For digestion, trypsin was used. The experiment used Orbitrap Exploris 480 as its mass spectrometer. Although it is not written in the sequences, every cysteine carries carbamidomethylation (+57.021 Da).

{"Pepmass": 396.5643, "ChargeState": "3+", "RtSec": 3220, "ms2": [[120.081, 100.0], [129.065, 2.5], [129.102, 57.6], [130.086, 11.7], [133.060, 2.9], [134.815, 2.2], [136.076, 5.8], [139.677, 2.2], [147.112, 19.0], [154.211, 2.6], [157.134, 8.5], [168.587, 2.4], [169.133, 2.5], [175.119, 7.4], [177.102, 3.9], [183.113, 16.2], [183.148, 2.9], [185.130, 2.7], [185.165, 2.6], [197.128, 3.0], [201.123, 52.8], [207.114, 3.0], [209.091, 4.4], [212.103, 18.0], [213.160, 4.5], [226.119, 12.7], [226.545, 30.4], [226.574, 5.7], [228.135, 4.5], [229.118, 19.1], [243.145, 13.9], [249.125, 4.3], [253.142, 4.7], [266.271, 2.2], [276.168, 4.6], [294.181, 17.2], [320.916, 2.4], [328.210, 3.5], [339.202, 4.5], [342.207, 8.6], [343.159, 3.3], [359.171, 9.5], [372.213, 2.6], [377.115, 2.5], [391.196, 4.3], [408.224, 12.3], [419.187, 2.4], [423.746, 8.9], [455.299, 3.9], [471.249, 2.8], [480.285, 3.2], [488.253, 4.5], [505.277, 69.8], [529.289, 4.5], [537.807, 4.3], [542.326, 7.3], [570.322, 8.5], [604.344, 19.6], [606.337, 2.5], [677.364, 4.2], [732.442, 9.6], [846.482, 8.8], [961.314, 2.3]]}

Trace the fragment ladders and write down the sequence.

The precursor has m/z 396.5643 and charge 3+, which gives a neutral mass of 1186.671 Da.

Stepping through the y ions from the C-terminus, beginning from water plus a proton (19.018):
y1 147.112: +128.094 = K
y2 294.181: +147.069 = F
y3 408.224: +114.043 = N
y4 505.277: +97.053 = P
y5 604.344: +99.067 = V
y6 732.442: +128.098 = K
y7 846.482: +114.040 = N
Step from the final y ion to the whole peptide (MH+): 341.20 = a stretch of undetermined residues

Putting the steps together: {341.20}NKVPNFK. This is not a full sequence.

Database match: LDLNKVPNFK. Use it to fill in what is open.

LDL accounts for the 341.20 gap (calc. 341.195).
Its calculated mass is 1186.671 Da, and the precursor gives 1186.671.

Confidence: 99%
Explained peaks: 120.081 -> imm F | 505.277 -> y4 | 129.102 -> y1-H2O | 201.123 -> a2 | 604.344 -> y5 | 229.118 -> b2 | 147.112 -> y1 | 212.103 -> PN internal | 294.181 -> y2 | 243.145 -> NK internal | 408.224 -> y3 | 130.086 -> y1-NH3 | 732.442 -> y6 | 359.171 -> PNF internal | 423.746 -> y7^2+ | 846.482 -> y7 | 253.142 -> y4^2+ | 276.168 -> y2-H2O | 228.135 -> LN internal | 488.253 -> y4-NH3 | 529.289 -> y9-NH3^2+ | 391.196 -> y3-NH3 | 455.299 -> LNKV internal | 343.159 -> DLN internal | 480.285 -> y8^2+ | 197.128 -> VP internal | 169.133 -> VP-CO internal